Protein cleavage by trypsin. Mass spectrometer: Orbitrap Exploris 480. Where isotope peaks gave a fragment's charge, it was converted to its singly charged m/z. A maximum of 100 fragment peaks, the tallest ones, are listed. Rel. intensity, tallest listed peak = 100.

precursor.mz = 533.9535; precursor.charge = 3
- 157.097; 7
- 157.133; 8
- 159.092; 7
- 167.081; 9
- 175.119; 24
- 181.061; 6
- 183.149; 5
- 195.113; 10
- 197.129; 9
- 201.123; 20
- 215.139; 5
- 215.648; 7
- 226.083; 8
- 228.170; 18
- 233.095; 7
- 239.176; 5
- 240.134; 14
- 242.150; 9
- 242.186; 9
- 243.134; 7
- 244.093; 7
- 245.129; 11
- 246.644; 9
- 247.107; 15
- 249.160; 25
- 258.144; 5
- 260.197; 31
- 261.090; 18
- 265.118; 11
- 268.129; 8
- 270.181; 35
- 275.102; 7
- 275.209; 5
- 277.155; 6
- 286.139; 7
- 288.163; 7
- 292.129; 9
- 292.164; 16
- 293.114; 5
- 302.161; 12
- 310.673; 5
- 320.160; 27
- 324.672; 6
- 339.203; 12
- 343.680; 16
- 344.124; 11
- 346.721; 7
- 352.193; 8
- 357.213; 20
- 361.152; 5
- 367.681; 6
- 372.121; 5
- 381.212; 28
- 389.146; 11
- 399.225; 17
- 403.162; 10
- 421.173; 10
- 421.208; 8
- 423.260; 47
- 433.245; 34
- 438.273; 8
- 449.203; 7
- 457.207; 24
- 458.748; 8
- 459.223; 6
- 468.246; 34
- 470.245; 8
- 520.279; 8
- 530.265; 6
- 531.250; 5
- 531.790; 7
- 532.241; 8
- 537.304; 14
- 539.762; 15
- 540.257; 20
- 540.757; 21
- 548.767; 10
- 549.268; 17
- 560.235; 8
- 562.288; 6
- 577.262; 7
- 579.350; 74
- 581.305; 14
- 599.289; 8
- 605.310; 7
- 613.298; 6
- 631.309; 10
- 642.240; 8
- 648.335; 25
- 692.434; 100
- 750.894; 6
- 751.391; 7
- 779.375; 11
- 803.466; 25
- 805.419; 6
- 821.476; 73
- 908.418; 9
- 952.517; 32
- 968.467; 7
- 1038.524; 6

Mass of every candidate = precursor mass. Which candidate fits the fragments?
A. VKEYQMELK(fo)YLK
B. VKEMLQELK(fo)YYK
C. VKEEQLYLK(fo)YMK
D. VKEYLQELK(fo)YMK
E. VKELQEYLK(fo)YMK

Choice A (VKEYQMELK(fo)YLK). Tally of matched b and y ions: 15 for A, 3 for B, 3 for C, 5 for D and 3 for E.

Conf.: probable
Ions assigned:
228.170  b2
242.186  y2-H2O
260.197  y2
324.672  b5++
339.203  b3-H2O
346.721  y5++
357.213  b3
381.212  internal ELK(fo)-H2O
389.146  internal QME
399.225  internal ELK(fo)
403.162  internal EYQ-H2O
421.173  internal EYQ
421.208  internal KEY
423.260  y3
433.245  internal LK(fo)Y
468.246  y7-NH3++
520.279  b4
530.265  internal MELK(fo)
531.790  y8-H2O++
549.268  internal KEYQ
562.288  internal ELK(fo)Y
579.350  y4
631.309  b5-NH3
648.335  b5
692.434  y5
750.894  y11++
751.391  y11++ isotope
779.375  b6
803.466  y6-H2O
821.476  y6
908.418  b7
952.517  y7